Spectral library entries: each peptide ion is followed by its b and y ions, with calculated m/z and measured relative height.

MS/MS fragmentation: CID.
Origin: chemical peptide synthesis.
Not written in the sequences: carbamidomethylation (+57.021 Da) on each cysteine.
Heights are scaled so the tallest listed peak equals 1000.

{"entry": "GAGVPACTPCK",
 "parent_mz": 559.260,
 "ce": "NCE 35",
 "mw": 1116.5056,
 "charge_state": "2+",
 "mz": [186.087, 285.156, 404.196, 417.186, 833.364],
 "intensity": [40, 250, 10, 170, 1000],
 "label": ["b3", "b4", "y3", "y7++", "y7"]}

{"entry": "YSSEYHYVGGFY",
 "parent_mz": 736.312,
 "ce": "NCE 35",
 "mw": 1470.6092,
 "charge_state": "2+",
 "mz": [251.103, 329.150, 386.171, 421.695, 443.193, 467.177, 542.261, 543.730, 572.241, 611.264, 630.241, 645.775, 654.780, 705.324, 767.299, 842.383, 930.363, 1005.446, 1029.431, 1086.453, 1134.489, 1143.474, 1221.521, 1290.543, 1308.553],
 "intensity": [60, 370, 50, 10, 270, 40, 80, 20, 30, 90, 30, 410, 50, 130, 140, 150, 150, 170, 1000, 230, 60, 400, 230, 330, 50],
 "label": ["b2", "y2", "y3", "y7++", "y4", "b4", "y5", "b9++", "b10++", "y10++", "b5", "b11++", "y11++", "y6", "b6", "y7", "b7", "y8", "b8", "b9", "y9", "b10", "y10", "b11", "y11"]}

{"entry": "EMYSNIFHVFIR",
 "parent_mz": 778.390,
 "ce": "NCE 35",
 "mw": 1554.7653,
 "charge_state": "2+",
 "mz": [261.090, 288.203, 409.737, 424.154, 435.271, 466.279, 511.186, 523.301, 534.340, 561.258, 566.817, 625.229, 634.792, 648.348, 671.399, 691.334, 713.869, 738.313, 818.467, 885.381, 931.551, 1022.440, 1045.594, 1121.508, 1132.626, 1268.577, 1295.690, 1381.661, 1426.730],
 "intensity": [123, 68, 27, 82, 384, 55, 41, 123, 493, 41, 219, 123, 151, 699, 644, 164, 521, 315, 1000, 96, 260, 233, 274, 233, 192, 41, 123, 137, 41],
 "label": ["b2", "y2", "y6++", "b3", "y3", "y7++", "b4", "y8++", "y4", "b9++", "y9++", "b5", "b10++", "y10++", "y5", "b11++", "y11++", "b6", "y6", "b7", "y7", "b8", "y8", "b9", "y9", "b10", "y10", "b11", "y11"]}

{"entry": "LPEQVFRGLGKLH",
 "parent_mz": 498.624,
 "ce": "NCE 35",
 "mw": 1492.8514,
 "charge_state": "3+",
 "mz": [211.144, 227.642, 390.746, 435.745, 454.277, 464.280, 513.814, 577.843, 613.356, 624.383, 642.365, 669.898, 690.891],
 "intensity": [50, 50, 50, 100, 100, 250, 200, 350, 150, 100, 700, 200, 1000],
 "label": ["b2", "y4++", "y7++", "b7++", "y4", "y8++", "y9++", "y10++", "b11++", "y6", "y11++", "b12++", "y12++"]}

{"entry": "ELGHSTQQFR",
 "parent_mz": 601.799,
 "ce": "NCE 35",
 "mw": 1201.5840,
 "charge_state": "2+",
 "mz": [322.187, 437.214, 452.225, 480.736, 514.743, 524.246, 537.278, 578.305, 679.352, 766.384, 960.465],
 "intensity": [111, 222, 222, 556, 111, 222, 333, 222, 333, 1000, 111],
 "label": ["y2", "b4", "y7++", "y8++", "b9++", "b5", "y9++", "y4", "y5", "y6", "y8"]}

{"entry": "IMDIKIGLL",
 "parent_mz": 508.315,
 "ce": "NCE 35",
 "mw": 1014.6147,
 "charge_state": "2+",
 "mz": [245.186, 360.159, 415.292, 442.767, 451.773, 473.243, 543.386, 601.338, 656.471, 714.422, 771.497, 884.527, 902.538],
 "intensity": [230, 80, 40, 50, 80, 60, 100, 20, 90, 20, 1000, 70, 80],
 "label": ["y2", "b3", "y4", "b8++", "y8++", "b4", "y5", "b5", "y6", "b6", "y7", "b8", "y8"]}

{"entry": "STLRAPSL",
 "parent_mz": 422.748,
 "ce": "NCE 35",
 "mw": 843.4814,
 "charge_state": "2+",
 "mz": [132.102, 189.087, 219.134, 313.685, 316.187, 328.708, 357.201, 379.232, 387.224, 458.272, 529.309, 543.325, 626.362, 656.409, 713.394],
 "intensity": [97, 355, 32, 161, 387, 65, 258, 97, 258, 194, 484, 290, 32, 1000, 419],
 "label": ["y1", "b2", "y2", "b6++", "y3", "y6++", "b7++", "y7++", "y4", "b4", "b5", "y5", "b6", "y6", "b7"]}

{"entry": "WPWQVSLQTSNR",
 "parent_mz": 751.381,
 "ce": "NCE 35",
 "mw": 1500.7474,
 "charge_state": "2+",
 "mz": [284.139, 289.162, 359.696, 376.194, 452.746, 470.219, 477.242, 598.277, 605.300, 609.815, 658.341, 697.346, 718.384, 784.378, 805.416, 897.462, 904.485, 1025.520, 1032.543, 1126.568, 1213.600, 1218.623, 1315.675, 1327.643],
 "intensity": [100, 40, 20, 80, 90, 240, 210, 80, 280, 130, 440, 230, 320, 40, 1000, 60, 810, 70, 620, 20, 20, 350, 70, 30],
 "label": ["b2", "y2", "y6++", "y3", "y8++", "b3", "y4", "b4", "y5", "y10++", "y11++", "b5", "y6", "b6", "y7", "b7", "y8", "b8", "y9", "b9", "b10", "y10", "y11", "b11"]}

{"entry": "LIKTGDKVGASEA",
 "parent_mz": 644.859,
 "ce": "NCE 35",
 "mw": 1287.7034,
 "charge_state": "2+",
 "mz": [227.175, 306.130, 355.270, 428.269, 434.188, 456.318, 456.779, 492.298, 513.340, 531.775, 535.814, 588.317, 600.335, 628.366, 661.352, 756.461, 776.378, 833.400, 855.530, 912.551, 934.448, 983.588, 1062.543, 1070.620],
 "intensity": [40, 20, 20, 10, 20, 150, 20, 40, 70, 1000, 30, 130, 290, 210, 110, 30, 20, 170, 90, 10, 640, 90, 150, 40],
 "label": ["b2", "y3", "b3", "b8++", "y5", "b4", "b9++", "b10++", "b5", "y11++", "b11++", "y12++", "b12++", "b6", "y7", "b7", "y8", "y9", "b8", "b9", "y10", "b10", "y11", "b11"]}

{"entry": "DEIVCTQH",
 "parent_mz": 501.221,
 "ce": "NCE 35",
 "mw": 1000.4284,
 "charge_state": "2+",
 "mz": [156.077, 245.077, 284.135, 322.645, 358.161, 379.187, 385.183, 457.229, 545.214, 617.260, 644.282, 718.308, 757.366, 846.366],
 "intensity": [10, 550, 10, 10, 510, 180, 150, 330, 680, 110, 1000, 20, 480, 10],
 "label": ["y1", "b2", "y2", "y5++", "b3", "y6++", "y3", "b4", "y4", "b5", "y5", "b6", "y6", "b7"]}

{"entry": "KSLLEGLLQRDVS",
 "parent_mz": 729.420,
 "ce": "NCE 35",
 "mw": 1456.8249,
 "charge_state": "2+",
 "mz": [329.218, 442.302, 476.246, 569.851, 571.345, 604.305, 627.364, 676.898, 717.389, 741.451, 830.473, 854.535, 887.495, 982.593, 1016.537, 1129.621, 1138.694, 1242.705, 1329.737],
 "intensity": [20, 40, 80, 110, 110, 150, 810, 1000, 150, 50, 60, 90, 460, 50, 270, 120, 10, 90, 180],
 "label": ["b3", "b4", "y4", "b10++", "b5", "y5", "b11++", "b12++", "y6", "b7", "y7", "b8", "y8", "b9", "y9", "y10", "b10", "y11", "y12"]}